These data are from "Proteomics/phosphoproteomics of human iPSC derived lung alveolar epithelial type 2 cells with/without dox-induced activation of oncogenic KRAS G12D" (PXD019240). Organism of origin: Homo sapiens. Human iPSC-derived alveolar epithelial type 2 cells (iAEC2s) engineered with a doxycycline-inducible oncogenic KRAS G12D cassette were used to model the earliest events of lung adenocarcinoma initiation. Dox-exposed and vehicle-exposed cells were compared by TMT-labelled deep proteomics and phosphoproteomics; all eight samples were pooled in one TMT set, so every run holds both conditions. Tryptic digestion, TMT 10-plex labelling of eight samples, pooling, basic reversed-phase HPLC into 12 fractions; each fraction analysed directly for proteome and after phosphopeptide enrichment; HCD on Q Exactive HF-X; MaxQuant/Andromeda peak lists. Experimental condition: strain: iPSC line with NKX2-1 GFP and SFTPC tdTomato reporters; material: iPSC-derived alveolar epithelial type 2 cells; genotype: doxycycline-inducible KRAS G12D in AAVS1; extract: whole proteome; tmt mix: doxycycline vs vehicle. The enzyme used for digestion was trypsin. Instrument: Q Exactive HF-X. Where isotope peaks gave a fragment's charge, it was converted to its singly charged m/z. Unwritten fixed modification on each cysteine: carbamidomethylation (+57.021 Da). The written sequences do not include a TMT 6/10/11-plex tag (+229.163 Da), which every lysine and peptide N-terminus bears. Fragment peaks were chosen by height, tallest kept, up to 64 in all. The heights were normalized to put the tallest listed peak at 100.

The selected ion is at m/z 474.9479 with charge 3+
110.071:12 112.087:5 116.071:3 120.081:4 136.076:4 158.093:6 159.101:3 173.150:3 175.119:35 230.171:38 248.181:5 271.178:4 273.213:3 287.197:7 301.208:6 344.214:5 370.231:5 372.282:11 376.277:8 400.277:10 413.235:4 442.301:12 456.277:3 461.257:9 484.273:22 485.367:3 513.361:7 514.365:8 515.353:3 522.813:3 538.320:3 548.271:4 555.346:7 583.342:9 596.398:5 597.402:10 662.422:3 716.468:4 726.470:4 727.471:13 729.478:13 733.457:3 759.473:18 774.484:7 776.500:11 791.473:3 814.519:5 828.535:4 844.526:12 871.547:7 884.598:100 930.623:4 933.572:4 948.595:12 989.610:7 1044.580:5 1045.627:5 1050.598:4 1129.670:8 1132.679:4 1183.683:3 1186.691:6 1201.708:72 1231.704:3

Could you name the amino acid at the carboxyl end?
Arginine [R].

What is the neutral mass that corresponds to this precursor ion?
It is 1421.822 Da, since (m/z − 1.00728) × 3 gives that value.

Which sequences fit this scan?
GM(ox)NVPFKR (0.99)

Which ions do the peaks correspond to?
y1+ +R (175.119); y4+ +PFK (776.500); y6+ +NV (989.610); b3+ +GM(ox)N (548.271); y1-NH3+ (158.093); y2-H2O+ (514.365); y2-NH3+ (515.353); y3-NH3+ (662.422); y4-NH3+ (759.473); b2-CH4SO+ (370.231); b3-CH4SO+ (484.273); b4-CH4SO+ (583.342); b7-NH3+ (1231.704); R-NH3 immonium (112.087); F immonium (120.081); tag ion (230.171)

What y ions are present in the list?
y1, y4 and y6.

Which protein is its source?
Ragulator complex protein LAMTOR4 (LAMTOR4, Q0VGL1), residues 58 to 65.

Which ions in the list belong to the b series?
b3.